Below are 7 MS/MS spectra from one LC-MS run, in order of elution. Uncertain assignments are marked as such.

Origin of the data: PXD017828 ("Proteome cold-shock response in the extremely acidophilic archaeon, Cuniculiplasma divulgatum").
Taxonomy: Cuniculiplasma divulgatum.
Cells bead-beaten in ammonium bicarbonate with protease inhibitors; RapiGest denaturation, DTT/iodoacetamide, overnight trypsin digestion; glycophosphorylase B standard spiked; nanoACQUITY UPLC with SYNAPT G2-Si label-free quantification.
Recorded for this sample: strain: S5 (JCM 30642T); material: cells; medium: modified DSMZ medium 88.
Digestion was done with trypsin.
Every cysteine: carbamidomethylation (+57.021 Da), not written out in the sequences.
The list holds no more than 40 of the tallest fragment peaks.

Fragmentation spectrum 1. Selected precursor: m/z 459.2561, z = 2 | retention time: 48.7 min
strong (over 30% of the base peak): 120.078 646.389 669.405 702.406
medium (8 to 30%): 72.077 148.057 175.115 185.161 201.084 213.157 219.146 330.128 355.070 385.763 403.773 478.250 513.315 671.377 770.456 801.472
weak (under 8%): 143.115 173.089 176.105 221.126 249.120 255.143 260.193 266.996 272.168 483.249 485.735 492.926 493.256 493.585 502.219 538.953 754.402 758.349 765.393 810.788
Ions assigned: no ion series assigned
Possible sequences: no confident match
Measured neutral mass: 916.498 Da

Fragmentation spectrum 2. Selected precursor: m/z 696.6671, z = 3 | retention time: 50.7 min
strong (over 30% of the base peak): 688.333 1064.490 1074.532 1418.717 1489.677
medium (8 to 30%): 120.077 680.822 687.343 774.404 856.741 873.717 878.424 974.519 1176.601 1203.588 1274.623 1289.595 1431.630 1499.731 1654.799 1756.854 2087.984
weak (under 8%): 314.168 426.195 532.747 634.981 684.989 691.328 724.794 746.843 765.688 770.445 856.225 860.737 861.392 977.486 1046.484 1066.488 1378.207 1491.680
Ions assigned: no ion series assigned
Possible sequences: unknown
Measured neutral mass: 2086.979 Da

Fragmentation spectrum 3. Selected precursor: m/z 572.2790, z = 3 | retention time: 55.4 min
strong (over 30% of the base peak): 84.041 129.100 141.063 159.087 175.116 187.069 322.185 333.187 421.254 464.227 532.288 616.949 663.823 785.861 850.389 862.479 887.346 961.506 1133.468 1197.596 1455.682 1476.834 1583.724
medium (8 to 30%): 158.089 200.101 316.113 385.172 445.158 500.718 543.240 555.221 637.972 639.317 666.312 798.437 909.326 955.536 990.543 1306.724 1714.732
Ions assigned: no ion series assigned
Possible sequences: no reliable match
Measured neutral mass: 1713.815 Da

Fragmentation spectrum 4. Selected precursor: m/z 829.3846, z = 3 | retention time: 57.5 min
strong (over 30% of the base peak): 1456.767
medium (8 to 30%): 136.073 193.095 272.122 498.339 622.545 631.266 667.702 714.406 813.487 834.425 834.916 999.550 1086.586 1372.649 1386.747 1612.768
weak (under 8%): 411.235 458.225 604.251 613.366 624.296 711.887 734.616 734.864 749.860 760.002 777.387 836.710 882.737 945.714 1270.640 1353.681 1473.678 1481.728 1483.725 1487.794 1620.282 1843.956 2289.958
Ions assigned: no ion series assigned
Possible sequences: no confident match
Measured neutral mass: 2485.132 Da

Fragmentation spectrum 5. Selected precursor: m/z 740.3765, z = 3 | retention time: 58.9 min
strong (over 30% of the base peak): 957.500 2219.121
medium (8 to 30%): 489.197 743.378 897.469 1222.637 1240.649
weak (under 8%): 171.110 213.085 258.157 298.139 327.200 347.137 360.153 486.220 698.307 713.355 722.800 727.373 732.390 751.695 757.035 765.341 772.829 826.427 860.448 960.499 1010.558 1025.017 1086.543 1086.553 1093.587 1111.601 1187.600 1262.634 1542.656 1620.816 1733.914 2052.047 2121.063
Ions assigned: no ion series assigned
Possible sequences: no reliable match
Measured neutral mass: 2218.108 Da

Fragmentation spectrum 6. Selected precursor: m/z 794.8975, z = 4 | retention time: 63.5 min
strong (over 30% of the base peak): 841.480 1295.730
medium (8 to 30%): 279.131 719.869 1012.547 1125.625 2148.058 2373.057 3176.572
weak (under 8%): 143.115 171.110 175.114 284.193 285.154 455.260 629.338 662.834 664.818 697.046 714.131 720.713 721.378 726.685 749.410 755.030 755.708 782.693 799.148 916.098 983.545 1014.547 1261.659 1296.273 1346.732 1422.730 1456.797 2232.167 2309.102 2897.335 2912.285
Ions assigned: no ion series assigned
Possible sequences: unidentified
Measured neutral mass: 3175.561 Da

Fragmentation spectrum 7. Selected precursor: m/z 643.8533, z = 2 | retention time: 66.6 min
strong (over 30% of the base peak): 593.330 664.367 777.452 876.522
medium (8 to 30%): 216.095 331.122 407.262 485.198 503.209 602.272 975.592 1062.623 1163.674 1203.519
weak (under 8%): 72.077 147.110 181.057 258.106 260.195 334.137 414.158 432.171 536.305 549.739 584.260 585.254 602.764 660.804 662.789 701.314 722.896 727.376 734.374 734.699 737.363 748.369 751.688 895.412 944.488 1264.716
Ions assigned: no ion series assigned
Possible sequences: no reliable match
Measured neutral mass: 1285.692 Da